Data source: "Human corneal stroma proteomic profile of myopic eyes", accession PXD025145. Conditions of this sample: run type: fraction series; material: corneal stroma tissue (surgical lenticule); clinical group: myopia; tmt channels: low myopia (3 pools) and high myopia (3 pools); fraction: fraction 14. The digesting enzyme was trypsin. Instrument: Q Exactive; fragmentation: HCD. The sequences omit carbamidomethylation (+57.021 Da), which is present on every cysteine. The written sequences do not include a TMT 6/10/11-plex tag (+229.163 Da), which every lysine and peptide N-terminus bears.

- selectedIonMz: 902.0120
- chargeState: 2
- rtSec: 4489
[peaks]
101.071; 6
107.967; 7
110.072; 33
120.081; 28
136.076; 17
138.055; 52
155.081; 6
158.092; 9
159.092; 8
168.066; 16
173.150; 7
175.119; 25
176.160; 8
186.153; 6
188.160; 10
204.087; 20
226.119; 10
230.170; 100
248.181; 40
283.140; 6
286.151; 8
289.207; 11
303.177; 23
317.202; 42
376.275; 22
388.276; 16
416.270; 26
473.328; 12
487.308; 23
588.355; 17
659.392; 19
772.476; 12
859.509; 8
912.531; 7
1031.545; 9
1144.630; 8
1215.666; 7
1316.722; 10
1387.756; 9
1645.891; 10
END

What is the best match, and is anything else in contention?
SVATALSALSLGAEQR
ID confidence: very high
Also possible: n/a

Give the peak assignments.
- 175.119: y1 +R
- 303.177: y2 +Q
- 1031.545: y10
- 1144.630: y11 +L
- 1215.666: y12 +A
- 1316.722: y13 +T
- 1387.756: y14 +A
- 317.202: b1 +S
- 416.270: b2 +V
- 487.308: b3 +A
- 588.355: b4 +T
- 659.392: b5 +A
- 772.476: b6 +L
- 859.509: b7 +S
- 158.092: y1-NH3
- 286.151: y2-NH3
- 912.531: b8-H2O
- 289.207: a1
- 388.276: a2
- 101.071: immonium Q
- 230.170: whole tag

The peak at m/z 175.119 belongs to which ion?
Ion: y1. m/z: 175.119. Corresponds to the last residue (R), charge 1+.

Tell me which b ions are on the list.
b1, b2, b3, b4, b5, b6 and b7.